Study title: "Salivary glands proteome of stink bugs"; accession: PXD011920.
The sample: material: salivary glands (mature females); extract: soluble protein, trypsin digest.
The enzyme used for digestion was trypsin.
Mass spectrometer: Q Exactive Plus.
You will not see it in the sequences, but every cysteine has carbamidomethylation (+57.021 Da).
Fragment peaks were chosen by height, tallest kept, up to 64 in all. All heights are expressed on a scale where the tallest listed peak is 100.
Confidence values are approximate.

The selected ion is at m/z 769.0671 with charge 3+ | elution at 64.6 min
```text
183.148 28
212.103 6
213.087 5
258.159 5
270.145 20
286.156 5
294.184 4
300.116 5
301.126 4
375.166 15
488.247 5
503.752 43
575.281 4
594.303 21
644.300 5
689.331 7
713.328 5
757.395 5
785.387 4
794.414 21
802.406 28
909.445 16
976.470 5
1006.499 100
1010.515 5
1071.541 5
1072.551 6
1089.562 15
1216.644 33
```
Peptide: SSIPNYLSNLPIPN[+0.9840]SIGGWFK (fairly confident, 90%)
Calculated monoisotopic mass: 2304.1790 Da
Share of listed intensity explained: 78%
Observed mass: 2304.179 Da
Order not fixed by the main ion series: S1-N9, P11-I12, S15-I16, G17-W19, F20-K21
Peak labels: y(9) = 1006.499, y(9)²⁺ = 503.752, y(11) = 1216.644, y(7) = 794.414, y(5) = 594.303, b(3)-H2O = 270.145, y(8) = 909.445, int(PNY) = 375.166, b(10) = 1089.562, b(10)-NH3 = 1072.551, int(PN) = 212.103, b(9) = 976.470, int(IPNY) = 488.247, int(PN[+0.9840]) = 213.087, b(10)-H2O = 1071.541, b(6)-H2O = 644.300, b(7)-H2O = 757.395, int(PNYLS) = 575.281, y(2) = 294.184